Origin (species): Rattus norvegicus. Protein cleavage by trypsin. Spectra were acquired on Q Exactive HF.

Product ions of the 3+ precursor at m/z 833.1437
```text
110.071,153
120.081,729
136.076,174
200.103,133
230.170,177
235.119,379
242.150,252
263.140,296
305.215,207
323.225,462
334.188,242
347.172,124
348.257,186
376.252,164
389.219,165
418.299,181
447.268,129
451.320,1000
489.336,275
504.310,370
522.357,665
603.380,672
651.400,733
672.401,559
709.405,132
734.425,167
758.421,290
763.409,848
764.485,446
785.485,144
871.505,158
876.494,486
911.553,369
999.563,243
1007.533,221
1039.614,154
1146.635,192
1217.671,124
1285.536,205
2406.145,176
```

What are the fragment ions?
451.320 = y1 +K(+304.21), 522.357 = y2 +A, 651.400 = y3 +E, 764.485 = y4 +L, 911.553 = y5 +F, 1039.614 = y6 +Q, 758.421 = b7, 871.505 = b8 +I, 999.563 = b9 +Q, 1146.635 = b10 +F, 1217.671 = b11 +A, 200.103 = QA internal, 242.150 = LQ internal, 347.172 = QFA internal, 389.219 = FIQ internal, 120.081 = imm F, 305.215 = cleaved tag

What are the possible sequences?
ILQQAGFIQFAQLQFLEAK(+304.21) [99%]